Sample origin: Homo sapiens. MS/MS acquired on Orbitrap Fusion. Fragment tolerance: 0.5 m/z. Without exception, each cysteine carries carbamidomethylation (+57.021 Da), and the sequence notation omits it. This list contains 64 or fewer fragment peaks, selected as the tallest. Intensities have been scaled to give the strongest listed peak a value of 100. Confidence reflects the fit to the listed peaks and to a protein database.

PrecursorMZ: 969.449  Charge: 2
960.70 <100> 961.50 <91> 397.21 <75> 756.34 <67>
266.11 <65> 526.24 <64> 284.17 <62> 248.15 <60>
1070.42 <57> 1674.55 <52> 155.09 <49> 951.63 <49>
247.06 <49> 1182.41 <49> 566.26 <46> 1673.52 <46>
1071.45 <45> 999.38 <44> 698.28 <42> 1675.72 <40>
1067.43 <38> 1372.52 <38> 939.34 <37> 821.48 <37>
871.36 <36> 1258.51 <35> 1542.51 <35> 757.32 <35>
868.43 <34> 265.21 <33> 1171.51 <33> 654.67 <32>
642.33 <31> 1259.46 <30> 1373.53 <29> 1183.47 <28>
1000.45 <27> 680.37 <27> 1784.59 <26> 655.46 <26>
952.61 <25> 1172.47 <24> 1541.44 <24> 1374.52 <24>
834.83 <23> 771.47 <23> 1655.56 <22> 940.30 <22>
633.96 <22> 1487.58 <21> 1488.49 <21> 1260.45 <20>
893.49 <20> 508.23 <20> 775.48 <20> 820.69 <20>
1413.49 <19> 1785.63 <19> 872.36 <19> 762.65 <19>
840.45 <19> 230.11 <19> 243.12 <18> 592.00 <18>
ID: K[Label:13C(6)15N(2)]QGEDNSTAQDTEELEK[Label:13C(6)15N(2)] (near certain, 99%)
Formula: C64[13C]12H124N18[15N]4O36 | Backbone bonds with an ion: 14 of 16 | Source protein: Protein LYRIC (MTDH, Q86UE4) | Precursor neutral mass: 1936.883 Da
Ion assignments:
960.70 <100> [precursor-H2O++] 961.50 <91> [n/a] 397.21 <75> [y3] 756.34 <67> [y6]
266.11 <65> [y2-H2O] 526.24 <64> [y4] 284.17 <62> [y2] 248.15 <60> [b2-NH3]
1070.42 <57> [y9] 1674.55 <52> [y15 iso1] 155.09 <49> [y1] 951.63 <49> [n/a]
247.06 <49> [b2-H2O] 1182.41 <49> [b11] 566.26 <46> [b5] 1673.52 <46> [y15]
1071.45 <45> [y9 iso1] 999.38 <44> [y8] 698.28 <42> [n/a] 1675.72 <40> [n/a]
1067.43 <38> [b10] 1372.52 <38> [y12] 939.34 <37> [b9] 821.48 <37> [n/a]
871.36 <36> [y7] 1258.51 <35> [y11] 1542.51 <35> [n/a] 757.32 <35> [y6 iso1]
868.43 <34> [b8] 265.21 <33> [b2] 1171.51 <33> [y10] 654.67 <32> [n/a]
642.33 <31> [b12++] 1259.46 <30> [y11 iso1] 1373.53 <29> [y12 iso1] 1183.47 <28> [b11 iso1]
1000.45 <27> [y8 iso1] 680.37 <27> [b6] 1784.59 <26> [n/a] 655.46 <26> [n/a]
952.61 <25> [n/a] 1172.47 <24> [y10 iso1] 1541.44 <24> [n/a] 1374.52 <24> [n/a]
834.83 <23> [n/a] 771.47 <23> [b14++] 1655.56 <22> [n/a] 940.30 <22> [b9 iso1]
633.96 <22> [n/a] 1487.58 <21> [y13] 1488.49 <21> [y13 iso1] 1260.45 <20> [n/a]
893.49 <20> [n/a] 508.23 <20> [y4-H2O] 775.48 <20> [n/a] 820.69 <20> [n/a]
1413.49 <19> [n/a] 1785.63 <19> [n/a] 872.36 <19> [y7 iso1] 762.65 <19> [n/a]
840.45 <19> [n/a] 230.11 <19> [n/a] 243.12 <18> [n/a] 592.00 <18> [b11++]